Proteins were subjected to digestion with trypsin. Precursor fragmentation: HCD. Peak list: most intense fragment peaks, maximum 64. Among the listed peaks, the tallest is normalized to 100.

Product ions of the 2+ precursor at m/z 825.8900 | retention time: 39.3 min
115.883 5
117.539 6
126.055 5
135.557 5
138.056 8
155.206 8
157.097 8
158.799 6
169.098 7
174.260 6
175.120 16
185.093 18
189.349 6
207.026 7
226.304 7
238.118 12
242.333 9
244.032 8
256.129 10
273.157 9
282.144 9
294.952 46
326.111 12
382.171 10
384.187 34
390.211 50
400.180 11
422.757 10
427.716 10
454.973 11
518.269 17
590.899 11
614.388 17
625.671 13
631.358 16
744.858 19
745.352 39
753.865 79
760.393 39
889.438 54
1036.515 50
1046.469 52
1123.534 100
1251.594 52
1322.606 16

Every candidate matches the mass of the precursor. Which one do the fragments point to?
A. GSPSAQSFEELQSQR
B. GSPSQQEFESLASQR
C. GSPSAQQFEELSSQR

Choice A (GSPSAQSFEELQSQR). The matched b and y ions number 11 for A, 3 for B and 6 for C.

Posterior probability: 0.99
Peaks accounted for: 175.120 is y1, 390.211 is y3, 518.269 is y4, 631.358 is y5, 760.393 is y6, 889.438 is y7, 1036.515 is y8, 1123.534 is y9, 1251.594 is y10, 753.865 is y13(2+), 400.180 is b5, 744.858 is y13-H2O(2+), 745.352 is y13-NH3(2+), 382.171 is b5-H2O, 157.097 is internal SP-CO, 185.093 is internal SP, 238.118 is internal PSA-H2O, 256.129 is internal PSA, 384.187 is internal PSAQ